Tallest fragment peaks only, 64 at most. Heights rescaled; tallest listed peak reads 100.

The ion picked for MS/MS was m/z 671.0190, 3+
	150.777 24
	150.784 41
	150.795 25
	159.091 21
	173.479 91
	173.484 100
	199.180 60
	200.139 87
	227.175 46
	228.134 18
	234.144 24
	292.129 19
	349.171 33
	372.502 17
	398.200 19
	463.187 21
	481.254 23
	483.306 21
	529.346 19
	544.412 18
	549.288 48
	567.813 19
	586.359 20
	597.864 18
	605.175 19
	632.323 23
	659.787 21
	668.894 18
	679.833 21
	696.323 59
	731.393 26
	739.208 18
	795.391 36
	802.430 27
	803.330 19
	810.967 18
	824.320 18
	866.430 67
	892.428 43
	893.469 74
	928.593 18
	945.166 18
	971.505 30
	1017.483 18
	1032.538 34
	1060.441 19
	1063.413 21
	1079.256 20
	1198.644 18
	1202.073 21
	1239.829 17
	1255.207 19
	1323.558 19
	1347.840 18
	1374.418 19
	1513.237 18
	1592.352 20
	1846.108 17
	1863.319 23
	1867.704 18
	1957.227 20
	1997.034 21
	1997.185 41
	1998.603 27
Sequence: LLLTYQGQDLAVM[Oxidation]TVDSK, probability 90%
PTMs: oxidation on M13 | Chemical formula: C88H147N21O30S | Intensity explained: 32% | Backbone bonds with an ion: 8 of 17 | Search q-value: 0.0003 | Neutral mass: 2010.035 Da
Peaks accounted for: 866.43 y8; 199.18 a2; 696.32 y6; 549.29 y5; 227.18 b2; 795.39 y7; 1032.54 b9; 349.17 y3; 802.43 y8-64; 731.39 y7-64; 234.14 y2; 481.25 y9-18^2+; 632.32 y6-64; 463.19 internal-M[Oxidation]TVD; 586.36 b5-18; 398.20 y7^2+; 1198.64 b11-18

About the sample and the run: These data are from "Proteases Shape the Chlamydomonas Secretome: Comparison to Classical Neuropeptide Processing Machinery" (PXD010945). The sample comes from Chlamydomonas reinhardtii. Sample conditions: material: soluble secretome of mating gametes; extract: SDS-PAGE gel slice, tryptic digest. Digestion protease: trypsin. MS2 spectra: HCD, acquired on Orbitrap Fusion.